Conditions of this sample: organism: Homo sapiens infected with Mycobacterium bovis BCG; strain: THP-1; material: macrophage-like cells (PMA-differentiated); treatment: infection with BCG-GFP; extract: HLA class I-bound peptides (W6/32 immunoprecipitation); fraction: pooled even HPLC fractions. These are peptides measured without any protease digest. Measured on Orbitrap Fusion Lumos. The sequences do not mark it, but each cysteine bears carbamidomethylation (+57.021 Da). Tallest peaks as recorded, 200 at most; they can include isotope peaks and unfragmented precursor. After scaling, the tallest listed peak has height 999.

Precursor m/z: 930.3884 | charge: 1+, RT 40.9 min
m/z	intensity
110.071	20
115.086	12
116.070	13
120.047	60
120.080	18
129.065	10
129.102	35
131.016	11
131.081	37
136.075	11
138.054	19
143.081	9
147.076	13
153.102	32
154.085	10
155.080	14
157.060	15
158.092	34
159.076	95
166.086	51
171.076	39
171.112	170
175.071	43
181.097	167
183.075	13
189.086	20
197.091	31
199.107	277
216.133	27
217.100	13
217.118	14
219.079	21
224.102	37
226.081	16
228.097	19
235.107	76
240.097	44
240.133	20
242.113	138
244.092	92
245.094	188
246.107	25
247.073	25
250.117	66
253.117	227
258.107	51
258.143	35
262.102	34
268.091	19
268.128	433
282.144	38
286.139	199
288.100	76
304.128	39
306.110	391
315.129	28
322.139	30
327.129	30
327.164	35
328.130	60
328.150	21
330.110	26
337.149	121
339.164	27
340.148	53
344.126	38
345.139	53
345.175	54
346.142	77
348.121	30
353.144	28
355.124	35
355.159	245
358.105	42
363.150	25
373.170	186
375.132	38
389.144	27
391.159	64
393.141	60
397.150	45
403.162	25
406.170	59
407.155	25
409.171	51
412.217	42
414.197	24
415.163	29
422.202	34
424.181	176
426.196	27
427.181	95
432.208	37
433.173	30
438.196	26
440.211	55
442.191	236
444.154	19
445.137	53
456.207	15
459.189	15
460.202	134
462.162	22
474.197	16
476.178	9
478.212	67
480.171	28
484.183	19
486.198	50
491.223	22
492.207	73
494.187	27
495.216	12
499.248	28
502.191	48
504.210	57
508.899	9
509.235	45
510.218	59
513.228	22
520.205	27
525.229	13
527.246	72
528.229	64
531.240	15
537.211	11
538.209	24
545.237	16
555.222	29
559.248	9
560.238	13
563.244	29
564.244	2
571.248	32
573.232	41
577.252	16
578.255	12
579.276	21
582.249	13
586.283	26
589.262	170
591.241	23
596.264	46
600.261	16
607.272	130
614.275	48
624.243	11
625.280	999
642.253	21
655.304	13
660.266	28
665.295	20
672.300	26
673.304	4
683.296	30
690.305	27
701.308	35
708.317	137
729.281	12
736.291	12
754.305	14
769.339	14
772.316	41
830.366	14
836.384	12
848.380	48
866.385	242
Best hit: SAM(ox)PTSSSF (0.99)
Formula: C38H59N9O16S
Precursor mass error: +1.2 ppm
Intensity explained: 49%
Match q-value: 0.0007
Protein: Centrosomal protein of 170 kDa (CEP170, Q5SW79)
Annotation: immonium F 120.080, a(2) 131.081, b(2) 159.076, y(1) 166.086, y(2)-18 235.107, b(3)-64 242.113, int SSS-18 244.092, y(2) 253.117, int SSS 262.102, int PTS-18 268.128, int PTS 286.139, b(3) 306.110, y(3)-18 322.139, int M(ox)PT-18 328.130, b(4)-64 339.164, y(3) 340.148, int M(ox)PT 346.142, int TSSS 363.150, int PTSS 373.170, b(4) 403.162, y(4)-18 409.171, y(4) 427.181, int M(ox)PTS 433.173, b(5)-64 440.211, int PTSSS 460.202, b(5)-18 486.198, b(5) 504.210, y(5)-18 510.218, b(6)-64 527.246, y(5) 528.229, a(6) 563.244, a(6) 13C 564.244, b(6)-18 573.232, b(6) 591.241, y(6)-18 607.272, b(7)-64 614.275, y(6) 625.280, b(7)-18 660.266, b(8)-64 701.308, y(7)-64 708.317, y(7)-18 754.305, y(7) 772.316, precursor-64 866.385